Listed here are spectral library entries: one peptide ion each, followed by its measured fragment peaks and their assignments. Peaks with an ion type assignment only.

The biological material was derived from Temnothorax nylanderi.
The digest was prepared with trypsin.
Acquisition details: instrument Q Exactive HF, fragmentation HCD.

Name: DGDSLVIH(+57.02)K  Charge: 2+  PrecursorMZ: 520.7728
130.087 / 9.6 y1-NH3
145.061 / 45.6 a2
147.113 / 14.6 y1
173.056 / 87.0 b2
173.129 / 24.5 int SL-CO
175.072 / 7.3 int DS-CO
201.124 / 10.5 int SL
203.067 / 10.7 int DS
260.089 / 9.6 a3
270.073 / 11.2 b3-H2O
280.178 / 5.3 int IH(+57.02)-CO
288.083 / 51.5 b3
298.140 / 8.2 int DSL-H2O
300.194 / 5.7 int SLV
308.172 / 27.4 int IH(+57.02)
316.152 / 7.2 int DSL
323.183 / 27.3 y2-H2O
333.719 / 7.5 y5++
341.193 / 100.0 y2
357.105 / 24.6 b4-H2O
375.114 / 24.1 b4
377.235 / 19.6 y6++
407.240 / 15.2 int VIH(+57.02)
425.746 / 4.5 y7-H2O++
434.746 / 12.4 y7++
436.267 / 8.1 y3-H2O
454.279 / 60.8 y3
460.206 / 5.6 a5
463.259 / 17.1 y8++
470.189 / 9.6 b5-H2O
488.199 / 6.8 b5
511.768 / 8.8 p-H2O++
535.337 / 5.1 y4-H2O
553.346 / 91.7 y4
666.431 / 46.0 y5
735.454 / 6.6 y6-H2O
753.463 / 50.6 y6
868.493 / 20.8 y7
ID confidence: probable, 90%